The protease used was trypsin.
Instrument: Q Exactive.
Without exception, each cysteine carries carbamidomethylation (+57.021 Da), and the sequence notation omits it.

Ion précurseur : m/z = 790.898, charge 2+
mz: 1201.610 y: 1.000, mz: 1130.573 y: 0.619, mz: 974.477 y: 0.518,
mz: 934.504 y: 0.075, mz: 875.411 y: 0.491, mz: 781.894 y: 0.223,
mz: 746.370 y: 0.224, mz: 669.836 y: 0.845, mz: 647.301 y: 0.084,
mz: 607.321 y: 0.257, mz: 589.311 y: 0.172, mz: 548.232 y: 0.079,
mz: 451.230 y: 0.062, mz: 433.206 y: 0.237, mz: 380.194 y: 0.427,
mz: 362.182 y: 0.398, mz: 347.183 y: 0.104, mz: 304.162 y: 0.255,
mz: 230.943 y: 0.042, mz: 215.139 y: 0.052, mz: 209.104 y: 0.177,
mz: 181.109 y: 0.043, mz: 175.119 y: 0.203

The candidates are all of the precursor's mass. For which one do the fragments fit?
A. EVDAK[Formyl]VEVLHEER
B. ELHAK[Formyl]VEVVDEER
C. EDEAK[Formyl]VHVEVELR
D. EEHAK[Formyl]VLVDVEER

Answer: B (ELHAK[Formyl]VEVVDEER).

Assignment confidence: 90%
Annotated peaks: 175.119 = y1+; 181.109 = int(HA-CO); 209.104 = int(HA); 215.139 = a2+; 304.162 = y2+; 362.182 = b3-H2O+; 380.194 = b3+; 433.206 = y3+; 451.230 = b4+; 548.232 = y4+; 589.311 = b5-H2O+; 607.321 = b5+; 647.301 = y5+; 669.836 = y11++; 746.370 = y6+; 781.894 = precursor-H2O++; 875.411 = y7+; 934.504 = b8+; 974.477 = y8+; 1130.573 = y9+; 1201.610 = y10+